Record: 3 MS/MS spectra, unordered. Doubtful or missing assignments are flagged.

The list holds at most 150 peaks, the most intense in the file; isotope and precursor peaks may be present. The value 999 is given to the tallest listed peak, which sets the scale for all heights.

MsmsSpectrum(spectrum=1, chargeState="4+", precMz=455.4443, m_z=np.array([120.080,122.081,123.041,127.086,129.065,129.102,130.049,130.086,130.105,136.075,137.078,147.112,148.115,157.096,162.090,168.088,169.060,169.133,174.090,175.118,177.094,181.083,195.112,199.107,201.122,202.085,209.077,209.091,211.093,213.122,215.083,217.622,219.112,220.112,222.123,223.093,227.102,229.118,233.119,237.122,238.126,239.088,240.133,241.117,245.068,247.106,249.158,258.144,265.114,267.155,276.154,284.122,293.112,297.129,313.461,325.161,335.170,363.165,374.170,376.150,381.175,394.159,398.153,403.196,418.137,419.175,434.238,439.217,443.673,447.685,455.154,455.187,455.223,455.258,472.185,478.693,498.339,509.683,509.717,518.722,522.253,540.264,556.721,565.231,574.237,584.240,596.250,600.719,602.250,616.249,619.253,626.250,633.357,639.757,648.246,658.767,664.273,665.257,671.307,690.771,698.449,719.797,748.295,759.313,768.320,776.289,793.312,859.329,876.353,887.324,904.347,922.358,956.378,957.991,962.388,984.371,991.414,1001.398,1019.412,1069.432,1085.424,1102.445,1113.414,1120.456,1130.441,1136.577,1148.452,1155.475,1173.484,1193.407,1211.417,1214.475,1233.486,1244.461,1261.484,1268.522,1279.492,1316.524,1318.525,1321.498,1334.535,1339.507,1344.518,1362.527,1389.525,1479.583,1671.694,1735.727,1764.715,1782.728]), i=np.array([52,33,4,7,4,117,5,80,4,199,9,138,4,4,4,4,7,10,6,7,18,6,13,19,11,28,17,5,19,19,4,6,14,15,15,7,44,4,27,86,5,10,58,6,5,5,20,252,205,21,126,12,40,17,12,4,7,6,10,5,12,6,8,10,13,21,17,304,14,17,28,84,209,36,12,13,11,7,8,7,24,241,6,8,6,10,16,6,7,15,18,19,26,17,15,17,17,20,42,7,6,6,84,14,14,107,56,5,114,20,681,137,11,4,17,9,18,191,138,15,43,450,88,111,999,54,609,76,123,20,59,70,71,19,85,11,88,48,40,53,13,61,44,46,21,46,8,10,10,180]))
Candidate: EGPPVFEQPEMTYEK and a calcium ion in place of two protons (+37.947 Da), position not fixed by the fragments
ID confidence: 90%
Fragment annotation:
mz,ion
120.080,imm F
129.102,y1-H2O+
130.086,y1-NH3+
130.105,y1-H2O+ isotope
136.075,imm Y
137.078,imm Y isotope
147.112,y1+
148.115,y1+ isotope
169.060,b2-H2O+
195.112,internal-PP
199.107,internal-PE-CO
209.091,internal-PE-H2O
220.112,y3++
227.102,internal-PE
258.144,y2-H2O+
276.154,y2+
284.122,b3+
293.112,internal-YE
363.165,b4-H2O+
376.150,internal-TYE-H2O
381.175,b4+
394.159,internal-TYE
439.217,y3+
522.253,y4-H2O+
540.264,y4+
671.307,y5+
719.797,y11++
759.313,y12-H2O++
768.320,y12++
776.289,b7-H2O+
904.347,b8-H2O+
922.358,b8+
991.414,a9+
1001.398,b9-H2O+
1019.412,b9+
1120.456,a10+
1130.441,b10-H2O+
1148.452,b10+
1261.484,b11-H2O+
1279.492,b11+
1321.498,y10-H2O+
1339.507,y10+
1362.527,b12-H2O+
1671.694,y14-H2O+

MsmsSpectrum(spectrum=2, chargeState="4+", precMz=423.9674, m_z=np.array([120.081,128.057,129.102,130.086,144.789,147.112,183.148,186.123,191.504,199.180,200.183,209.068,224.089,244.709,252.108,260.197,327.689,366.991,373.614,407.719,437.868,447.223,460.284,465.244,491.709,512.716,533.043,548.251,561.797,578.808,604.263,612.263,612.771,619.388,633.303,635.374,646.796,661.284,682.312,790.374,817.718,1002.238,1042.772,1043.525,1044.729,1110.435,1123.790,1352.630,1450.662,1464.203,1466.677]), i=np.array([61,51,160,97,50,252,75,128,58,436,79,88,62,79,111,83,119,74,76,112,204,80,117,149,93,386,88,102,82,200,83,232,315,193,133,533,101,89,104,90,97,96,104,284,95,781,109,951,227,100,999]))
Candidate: IINSDEVQSVVNPIK, carrying a calcium ion in place of two protons (+37.947 Da) at an undetermined site
ID confidence: 40%
Other possibilities: anything else (60%)
Fragment annotation:
mz,ion
129.102,y1-H2O+
130.086,y1-NH3+
147.112,y1+
199.180,a2+
200.183,a2+ isotope
260.197,y2+
633.303,y11++
790.374,y14++
1352.630,y12+
1466.677,y13+

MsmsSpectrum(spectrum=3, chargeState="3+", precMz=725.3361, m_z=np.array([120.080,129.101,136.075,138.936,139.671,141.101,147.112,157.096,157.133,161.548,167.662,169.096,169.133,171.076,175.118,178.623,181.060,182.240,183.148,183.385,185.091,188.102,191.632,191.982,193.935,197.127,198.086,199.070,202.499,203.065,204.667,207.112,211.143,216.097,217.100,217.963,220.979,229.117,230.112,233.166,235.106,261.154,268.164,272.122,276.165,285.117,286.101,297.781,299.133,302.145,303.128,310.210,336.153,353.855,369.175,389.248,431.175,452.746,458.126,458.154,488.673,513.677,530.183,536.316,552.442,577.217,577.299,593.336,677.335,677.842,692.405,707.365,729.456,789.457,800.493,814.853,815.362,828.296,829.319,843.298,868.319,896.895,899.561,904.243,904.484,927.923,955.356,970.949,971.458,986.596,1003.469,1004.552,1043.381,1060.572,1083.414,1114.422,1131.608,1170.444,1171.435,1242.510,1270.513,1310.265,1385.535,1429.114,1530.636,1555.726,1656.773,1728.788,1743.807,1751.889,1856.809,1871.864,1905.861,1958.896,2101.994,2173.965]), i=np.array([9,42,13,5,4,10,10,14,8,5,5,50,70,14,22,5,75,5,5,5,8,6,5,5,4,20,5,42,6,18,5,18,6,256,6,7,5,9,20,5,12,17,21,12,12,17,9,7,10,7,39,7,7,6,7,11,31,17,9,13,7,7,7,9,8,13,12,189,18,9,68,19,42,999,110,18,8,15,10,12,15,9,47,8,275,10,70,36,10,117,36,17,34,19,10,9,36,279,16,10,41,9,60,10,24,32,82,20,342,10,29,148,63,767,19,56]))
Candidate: SQSQSTSDAEAGVDPVGFLTR with a sodium ion in place of a proton (+21.982 Da) (unlocalised)
ID confidence: 90%
Fragment annotation:
mz,ion
120.080,imm F
129.101,internal-GV-CO
157.096,internal-GV
169.133,internal-PV-CO
175.118,y1+
188.102,a2+
197.127,internal-PV
198.086,b2-H2O+
199.070,b2-NH3+
203.065,internal-SD
216.097,b2+
217.100,b2+ isotope
272.122,internal-GVD
276.165,y2+
285.117,b3-H2O+
286.101,b3-NH3+
303.128,b3+
369.175,internal-GVDP
389.248,y3+
452.746,y8++
536.316,y4+
593.336,y5+
677.335,y13++
677.842,y13++ isotope
692.405,y6+
789.457,y7+
904.484,y8+
927.923,y18-NH3++
970.949,y19-H2O++
971.458,y19-H2O++ isotope
1043.381,b10+
1060.572,y10+
1114.422,b11+
1131.608,y11+
1242.510,a13+
1270.513,b13+
1385.535,b14+
1555.726,y15+
1656.773,y16+
1743.807,y17+
1871.864,y18+
1958.896,y19+

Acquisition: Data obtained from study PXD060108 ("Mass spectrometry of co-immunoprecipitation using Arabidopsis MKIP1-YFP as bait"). Taxonomy: Arabidopsis thaliana. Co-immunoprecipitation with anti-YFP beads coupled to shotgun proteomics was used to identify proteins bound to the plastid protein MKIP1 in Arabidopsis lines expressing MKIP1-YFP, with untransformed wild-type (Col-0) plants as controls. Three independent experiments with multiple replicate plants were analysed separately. The digestion used trypsin. Spectra were acquired on Q Exactive. Fragment peaks have been charge-reduced to 1+ wherever their charge could be determined.